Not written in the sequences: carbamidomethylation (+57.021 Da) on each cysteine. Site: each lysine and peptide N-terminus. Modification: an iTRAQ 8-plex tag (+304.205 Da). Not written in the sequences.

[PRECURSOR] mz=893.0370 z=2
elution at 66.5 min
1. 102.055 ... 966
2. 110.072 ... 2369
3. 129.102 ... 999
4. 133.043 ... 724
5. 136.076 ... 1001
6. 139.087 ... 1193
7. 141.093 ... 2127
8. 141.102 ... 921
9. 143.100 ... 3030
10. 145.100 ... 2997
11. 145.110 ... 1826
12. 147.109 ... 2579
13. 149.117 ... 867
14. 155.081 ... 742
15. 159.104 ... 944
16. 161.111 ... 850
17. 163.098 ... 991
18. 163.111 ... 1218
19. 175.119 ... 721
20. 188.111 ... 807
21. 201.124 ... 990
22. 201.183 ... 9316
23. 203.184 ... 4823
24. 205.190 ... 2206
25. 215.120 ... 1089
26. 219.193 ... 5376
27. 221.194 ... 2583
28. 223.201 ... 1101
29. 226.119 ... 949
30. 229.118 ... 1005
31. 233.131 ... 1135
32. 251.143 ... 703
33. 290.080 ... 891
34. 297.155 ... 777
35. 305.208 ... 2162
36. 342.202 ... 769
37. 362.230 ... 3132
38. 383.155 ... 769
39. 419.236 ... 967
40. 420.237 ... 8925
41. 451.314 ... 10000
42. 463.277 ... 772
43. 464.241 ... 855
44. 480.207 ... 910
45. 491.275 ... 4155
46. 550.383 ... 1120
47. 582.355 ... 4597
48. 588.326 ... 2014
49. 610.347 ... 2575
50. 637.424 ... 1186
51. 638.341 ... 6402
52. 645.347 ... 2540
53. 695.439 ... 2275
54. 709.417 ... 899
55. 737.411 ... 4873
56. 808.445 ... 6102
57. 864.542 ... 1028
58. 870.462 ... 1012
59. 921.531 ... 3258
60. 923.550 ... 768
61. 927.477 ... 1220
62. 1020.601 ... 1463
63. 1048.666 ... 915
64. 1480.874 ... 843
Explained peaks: b1 420.237, y1 451.314, a2 463.277, b2 491.275, y2 550.383, a3 610.347, y3 637.424, b3 638.341, a4 709.417, b4 737.411, b5 808.445, y5 864.542, b6 921.531, b7 1020.601, y7 1048.666
Candidate peptides:
- DAFVAIVQSVK - 0.99
Modified residues: only the fixed ones; Elemental formula: C68[13C]14H137N19[15N]2O22; Monoisotopic mass: 1784.0657 Da; Mass error: -3.5 ppm; Explained intensity: 39%; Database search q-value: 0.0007; Protein: Annexin A6 (ANXA6, P08133); Position in protein: 588-598; Species: Homo sapiens; Precursor neutral mass: 1784.059 Da

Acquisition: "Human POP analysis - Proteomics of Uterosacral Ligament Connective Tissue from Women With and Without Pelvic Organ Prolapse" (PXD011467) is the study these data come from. The specimen is from Homo sapiens. Sample conditions: material: uterosacral ligament connective tissue. Proteins were digested with trypsin. The measurements were made on Q Exactive.